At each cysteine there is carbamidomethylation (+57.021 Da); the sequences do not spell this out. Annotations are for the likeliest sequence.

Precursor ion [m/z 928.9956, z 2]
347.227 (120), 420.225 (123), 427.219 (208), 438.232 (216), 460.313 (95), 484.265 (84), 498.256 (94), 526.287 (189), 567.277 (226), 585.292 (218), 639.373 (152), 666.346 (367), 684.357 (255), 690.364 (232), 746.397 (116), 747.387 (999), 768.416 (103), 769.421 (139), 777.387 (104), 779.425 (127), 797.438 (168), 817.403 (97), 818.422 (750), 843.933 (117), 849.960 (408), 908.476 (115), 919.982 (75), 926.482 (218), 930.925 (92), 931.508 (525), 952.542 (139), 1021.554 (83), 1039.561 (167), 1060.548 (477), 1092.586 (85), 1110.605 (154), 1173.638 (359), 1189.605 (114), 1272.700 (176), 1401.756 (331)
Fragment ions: {"y3+": 347.227, "y4+": 460.313, "y6+": 690.364, "y7+": 747.387, "y8+": 818.422, "y9+": 931.508, "y10+": 1060.548, "y11+": 1173.638, "y12+": 1272.700, "y13+": 1401.756, "y16++": 849.960, "b6+": 585.292, "b7+": 684.357, "b8+": 797.438, "b9+": 926.482, "b10+": 1039.561, "b11+": 1110.605, "b5-H2O+": 438.232, "b6-H2O+": 567.277, "b7-H2O+": 666.346, "b8-H2O+": 779.425, "b9-H2O+": 908.476, "b10-H2O+": 1021.554, "b11-H2O+": 1092.586, "precursor-H2O++": 919.982, "int(PSLE)": 427.219, "int(PSLEV)": 526.287, "int(PSLEVL)": 639.373}
Match: SAPSLEVLELAGN(+0.98)DITVK
Probability correct: 0.95
PTMs: deamidation on N13; Elemental formula: C81H137N19O30; Error: -0.7 ppm; Bonds covered: 11 of 17; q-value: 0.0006; Measured neutral mass: 1855.977 Da; Order not shown by the fragments: S1-A2, P3-L5, N13-D14, T16-K18

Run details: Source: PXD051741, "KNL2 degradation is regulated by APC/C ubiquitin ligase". This sample is of Arabidopsis thaliana origin. Conditions of this sample: extract: IgG bead affinity purification, in-gel tryptic digest. Peptides were generated by digestion with trypsin. MS/MS acquired on maXis.